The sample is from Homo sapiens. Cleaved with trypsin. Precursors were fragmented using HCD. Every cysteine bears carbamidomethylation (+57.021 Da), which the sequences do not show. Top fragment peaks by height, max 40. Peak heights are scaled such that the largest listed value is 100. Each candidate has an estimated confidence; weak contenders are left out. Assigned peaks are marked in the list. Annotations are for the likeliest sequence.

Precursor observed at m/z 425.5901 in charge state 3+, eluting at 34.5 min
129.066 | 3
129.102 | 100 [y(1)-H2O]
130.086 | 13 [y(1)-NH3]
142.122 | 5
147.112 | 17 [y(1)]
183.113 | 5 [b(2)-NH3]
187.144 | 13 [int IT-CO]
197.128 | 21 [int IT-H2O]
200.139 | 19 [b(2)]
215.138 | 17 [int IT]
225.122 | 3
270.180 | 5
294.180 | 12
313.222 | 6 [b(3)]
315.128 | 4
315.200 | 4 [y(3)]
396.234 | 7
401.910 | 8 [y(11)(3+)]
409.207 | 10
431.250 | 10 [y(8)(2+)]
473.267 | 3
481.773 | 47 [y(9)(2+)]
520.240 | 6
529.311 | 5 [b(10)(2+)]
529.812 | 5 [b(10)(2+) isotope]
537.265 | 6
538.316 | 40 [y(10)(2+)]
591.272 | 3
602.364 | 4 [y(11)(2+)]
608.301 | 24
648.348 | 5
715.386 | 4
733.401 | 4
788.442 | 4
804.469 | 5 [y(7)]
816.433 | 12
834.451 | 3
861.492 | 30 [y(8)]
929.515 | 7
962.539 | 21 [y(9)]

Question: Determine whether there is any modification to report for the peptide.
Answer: No modifications to list.

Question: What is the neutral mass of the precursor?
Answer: In daltons, 1273.748, from (m/z − 1.00728) × 3.

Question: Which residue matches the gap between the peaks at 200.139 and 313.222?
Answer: The match is leucine or isoleucine (L/I): gap 113.083, residue mass 113.084.

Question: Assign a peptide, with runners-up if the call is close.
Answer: AKITGGYRLPAK [0.99]